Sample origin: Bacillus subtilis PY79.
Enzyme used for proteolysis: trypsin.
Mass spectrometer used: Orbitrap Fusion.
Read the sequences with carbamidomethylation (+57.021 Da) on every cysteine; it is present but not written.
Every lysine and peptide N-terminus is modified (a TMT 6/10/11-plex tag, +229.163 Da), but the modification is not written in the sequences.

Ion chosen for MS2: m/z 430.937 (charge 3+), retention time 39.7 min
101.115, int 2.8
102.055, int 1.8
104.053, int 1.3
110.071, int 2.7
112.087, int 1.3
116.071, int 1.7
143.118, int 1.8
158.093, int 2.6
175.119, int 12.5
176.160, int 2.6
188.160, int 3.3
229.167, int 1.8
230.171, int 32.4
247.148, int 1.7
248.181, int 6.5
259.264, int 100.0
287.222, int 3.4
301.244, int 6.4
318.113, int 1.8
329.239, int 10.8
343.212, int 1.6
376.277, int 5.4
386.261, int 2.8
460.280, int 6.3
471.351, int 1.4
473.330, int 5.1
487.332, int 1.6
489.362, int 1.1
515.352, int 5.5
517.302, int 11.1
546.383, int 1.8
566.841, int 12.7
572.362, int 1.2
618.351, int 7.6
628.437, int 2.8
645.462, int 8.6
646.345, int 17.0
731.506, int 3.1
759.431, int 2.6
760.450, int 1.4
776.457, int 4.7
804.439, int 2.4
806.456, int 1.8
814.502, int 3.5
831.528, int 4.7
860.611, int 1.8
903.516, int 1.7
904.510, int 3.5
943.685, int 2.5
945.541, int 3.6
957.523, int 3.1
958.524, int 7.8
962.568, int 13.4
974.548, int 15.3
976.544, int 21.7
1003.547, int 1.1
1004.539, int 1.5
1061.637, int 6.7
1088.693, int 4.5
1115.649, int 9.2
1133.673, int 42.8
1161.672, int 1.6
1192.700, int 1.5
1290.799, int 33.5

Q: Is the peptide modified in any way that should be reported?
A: No modification to report.

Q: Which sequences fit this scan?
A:
1) VMGELKR 99%

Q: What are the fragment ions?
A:
y1: 175.119
y3: 645.462
y5: 831.528
y6: 962.568
b1: 329.239
b2: 460.280
b3: 517.302
b4: 646.345
b5: 759.431
y1-NH3: 158.093
y2-NH3: 515.352
y3-NH3: 628.437
y5-NH3: 814.502
y6-NH3: 945.541
a1: 301.244
a4: 618.351
parent: 1290.799
internal-MGE: 318.113
imm. E: 102.055
imm. M: 104.053
imm. R-NH3: 112.087
intact tag: 230.171

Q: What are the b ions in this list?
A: b1, b2, b3, b4 and b5.

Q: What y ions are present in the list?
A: y1, y3, y5 and y6.